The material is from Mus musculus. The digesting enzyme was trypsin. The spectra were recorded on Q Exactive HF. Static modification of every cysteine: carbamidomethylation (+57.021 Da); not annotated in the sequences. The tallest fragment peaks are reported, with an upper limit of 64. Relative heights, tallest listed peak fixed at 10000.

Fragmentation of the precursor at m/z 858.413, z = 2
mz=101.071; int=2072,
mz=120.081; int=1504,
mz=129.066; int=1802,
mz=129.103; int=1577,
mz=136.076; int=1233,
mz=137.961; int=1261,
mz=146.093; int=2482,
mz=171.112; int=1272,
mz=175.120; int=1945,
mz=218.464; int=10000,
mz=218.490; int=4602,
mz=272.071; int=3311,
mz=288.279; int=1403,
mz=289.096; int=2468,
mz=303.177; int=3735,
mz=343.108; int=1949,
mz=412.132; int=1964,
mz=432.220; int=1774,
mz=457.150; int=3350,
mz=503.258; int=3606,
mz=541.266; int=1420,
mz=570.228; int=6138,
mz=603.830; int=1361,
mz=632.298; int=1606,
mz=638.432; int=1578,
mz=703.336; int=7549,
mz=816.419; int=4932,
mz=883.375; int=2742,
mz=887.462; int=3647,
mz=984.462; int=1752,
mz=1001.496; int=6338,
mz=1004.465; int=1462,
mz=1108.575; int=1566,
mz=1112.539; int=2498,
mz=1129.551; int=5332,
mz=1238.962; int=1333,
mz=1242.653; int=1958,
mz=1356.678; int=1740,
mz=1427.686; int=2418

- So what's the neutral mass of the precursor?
  1714.811 Da, obtained as 2 × (m/z − 1.00728).

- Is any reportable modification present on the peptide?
  None to report.

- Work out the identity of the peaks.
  {"a1": 101.071, "y1": 175.120, "b2-NH3": 272.071, "b2": 289.096, "y2": 303.177, "b3-NH3": 343.108, "y3": 432.220, "b4-NH3": 457.150, "y4": 503.258, "b5-NH3": 570.228, "y5": 632.298, "y6": 703.336, "y7": 816.419, "b8-NH3": 883.375, "y8": 887.462, "y9-NH3": 984.462, "y9": 1001.496, "y10-NH3": 1112.539, "y10": 1129.551, "y11": 1242.653, "y12": 1356.678}

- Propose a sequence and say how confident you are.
  1. QCANLQNAIAEAEQR (near certain)